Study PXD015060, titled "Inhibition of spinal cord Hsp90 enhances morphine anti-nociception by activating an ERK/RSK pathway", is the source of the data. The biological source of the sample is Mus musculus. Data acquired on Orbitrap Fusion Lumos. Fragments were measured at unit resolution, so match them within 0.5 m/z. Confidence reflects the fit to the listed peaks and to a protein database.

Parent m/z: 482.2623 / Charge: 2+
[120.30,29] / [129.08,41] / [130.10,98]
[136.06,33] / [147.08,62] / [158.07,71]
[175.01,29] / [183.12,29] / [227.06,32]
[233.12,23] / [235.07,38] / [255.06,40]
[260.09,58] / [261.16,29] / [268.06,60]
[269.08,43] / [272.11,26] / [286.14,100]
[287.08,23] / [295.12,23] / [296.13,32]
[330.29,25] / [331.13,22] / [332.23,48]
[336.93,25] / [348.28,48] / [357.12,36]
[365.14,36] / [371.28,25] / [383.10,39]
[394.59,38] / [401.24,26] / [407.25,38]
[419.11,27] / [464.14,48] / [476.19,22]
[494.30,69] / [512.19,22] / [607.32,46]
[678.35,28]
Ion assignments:
| m/z | ion |
|---|---|
| 147.08 | y1 +K |
| 260.09 | y2 +L |
| 407.25 | y3 +F |
| 494.30 | y4 +S |
| 607.32 | y5 +L |
| 678.35 | y6 +A |
| 158.07 | b1 +[+42.0106]-D |
| 286.14 | b2 +Q |
| 357.12 | b3 +A |
| 129.08 | y1-H2O |
| 476.19 | y4-H2O |
| 268.06 | b2-H2O |
| 130.10 | a1 |
Peptide: [+42.0106]-DQALSFLK
Probability: 99%
Formula: C44H70N10O14 | Share of listed intensity explained: 46% | Source protein: ADP/ATP translocase 1 (Slc25a4, P48962) | Protein positions: 3-10 | Protein's organism: Mus musculus